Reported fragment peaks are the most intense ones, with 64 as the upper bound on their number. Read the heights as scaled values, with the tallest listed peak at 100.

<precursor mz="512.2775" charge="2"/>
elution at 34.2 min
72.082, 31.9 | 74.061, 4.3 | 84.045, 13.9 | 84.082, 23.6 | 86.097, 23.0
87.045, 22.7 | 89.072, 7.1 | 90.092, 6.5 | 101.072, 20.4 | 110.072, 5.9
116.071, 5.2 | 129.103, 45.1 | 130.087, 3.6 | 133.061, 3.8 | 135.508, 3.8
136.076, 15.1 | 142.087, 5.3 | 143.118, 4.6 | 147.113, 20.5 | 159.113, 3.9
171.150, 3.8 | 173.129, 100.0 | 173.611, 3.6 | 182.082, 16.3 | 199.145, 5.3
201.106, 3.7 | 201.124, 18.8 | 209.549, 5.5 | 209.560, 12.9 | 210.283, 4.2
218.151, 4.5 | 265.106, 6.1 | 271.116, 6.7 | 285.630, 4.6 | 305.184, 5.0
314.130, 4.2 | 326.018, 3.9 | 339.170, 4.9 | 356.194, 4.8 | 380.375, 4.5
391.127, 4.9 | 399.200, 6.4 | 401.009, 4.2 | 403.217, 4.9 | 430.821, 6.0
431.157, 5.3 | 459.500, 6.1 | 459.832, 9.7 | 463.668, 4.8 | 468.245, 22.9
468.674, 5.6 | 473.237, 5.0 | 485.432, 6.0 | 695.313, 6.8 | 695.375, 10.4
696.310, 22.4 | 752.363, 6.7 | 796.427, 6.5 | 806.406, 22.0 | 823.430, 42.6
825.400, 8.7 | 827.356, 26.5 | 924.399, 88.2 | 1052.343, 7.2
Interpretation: TVQNIYSAK
ID confidence: 99%
Monoisotopic mass: 1022.5397 Da | Mass error: +0.8 ppm | Matched intensity: 52% | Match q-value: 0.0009 | Protein match: F-box only protein 21 (FBXO21, O94952) | Location: 614-622 | Protein's organism: Homo sapiens
Assignments:
72.082, 31.9 imm. V | 74.061, 4.3 a1 | 84.045, 13.9 imm. Q-NH3 | 84.082, 23.6 imm. K-NH3 | 86.097, 23.0 imm. L/I
87.045, 22.7 none | 89.072, 7.1 none | 90.092, 6.5 none | 101.072, 20.4 imm. Q | 110.072, 5.9 none
116.071, 5.2 none | 129.103, 45.1 y1-H2O | 130.087, 3.6 y1-NH3 | 133.061, 3.8 none | 135.508, 3.8 none
136.076, 15.1 imm. Y | 142.087, 5.3 none | 143.118, 4.6 none | 147.113, 20.5 y1 | 159.113, 3.9 none
171.150, 3.8 none | 173.129, 100.0 a2 | 173.611, 3.6 none | 182.082, 16.3 none | 199.145, 5.3 none
201.106, 3.7 none | 201.124, 18.8 b2 | 209.549, 5.5 none | 209.560, 12.9 none | 210.283, 4.2 none
218.151, 4.5 y2 | 265.106, 6.1 none | 271.116, 6.7 none | 285.630, 4.6 none | 305.184, 5.0 y3
314.130, 4.2 none | 326.018, 3.9 none | 339.170, 4.9 none | 356.194, 4.8 int QNI | 380.375, 4.5 none
391.127, 4.9 none | 399.200, 6.4 none | 401.009, 4.2 none | 403.217, 4.9 y7-H2O++ | 430.821, 6.0 none
431.157, 5.3 none | 459.500, 6.1 none | 459.832, 9.7 none | 463.668, 4.8 none | 468.245, 22.9 y4
468.674, 5.6 none | 473.237, 5.0 none | 485.432, 6.0 none | 695.313, 6.8 none | 695.375, 10.4 y6
696.310, 22.4 none | 752.363, 6.7 none | 796.427, 6.5 none | 806.406, 22.0 b7 | 823.430, 42.6 y7
825.400, 8.7 none | 827.356, 26.5 none | 924.399, 88.2 none | 1052.343, 7.2 none

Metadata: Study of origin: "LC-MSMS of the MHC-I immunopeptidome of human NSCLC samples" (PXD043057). The sample is from Homo sapiens. Recorded for this sample: material: lung tumor tissue; clinical group: non-small cell lung carcinoma; extract: MHC class I immunoprecipitation (W6/32), eluted peptides. Note that the peptides were measured with no protease digestion. MS used: orbitrap.